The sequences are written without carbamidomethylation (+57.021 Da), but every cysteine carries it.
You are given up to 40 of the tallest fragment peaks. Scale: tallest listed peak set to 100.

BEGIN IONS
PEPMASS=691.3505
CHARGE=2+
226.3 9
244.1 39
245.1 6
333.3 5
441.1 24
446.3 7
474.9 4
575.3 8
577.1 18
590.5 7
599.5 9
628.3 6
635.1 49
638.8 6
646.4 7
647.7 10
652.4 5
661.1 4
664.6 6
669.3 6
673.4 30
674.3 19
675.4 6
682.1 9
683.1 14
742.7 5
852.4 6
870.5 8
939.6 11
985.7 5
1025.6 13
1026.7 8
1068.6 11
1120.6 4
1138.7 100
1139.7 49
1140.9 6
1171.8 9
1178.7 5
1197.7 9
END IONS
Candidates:
1. LPGEDQNGLVDPK (confident, 99%)
Mods: none
Elemental formula: C59H96N16O22
Explained intensity: 52%
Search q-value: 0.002
Protein: Protein prune homolog 2 (Prune2, Q52KR3)
Protein's organism: Mus musculus
Observed mass: 1380.686 Da
Order taken from the database: G3-E4, G8-D11, P12-K13
Explained peaks:
226.3 → y2-H2O+
244.1 → y2+
628.3 → y6+
635.1 → y12++
742.7 → y7+
852.4 → y8-H2O+
870.5 → y8+
985.7 → y9+
1120.6 → b11-H2O+
1138.7 → b11+
1139.7 → b11+ isotope
1171.8 → y11+

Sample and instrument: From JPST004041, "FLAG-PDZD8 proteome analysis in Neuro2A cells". Material from Mus musculus was analysed. Cleavage enzyme: trypsin. Measured on LTQ Orbitrap. Expect fragment mass errors of up to 0.5 m/z.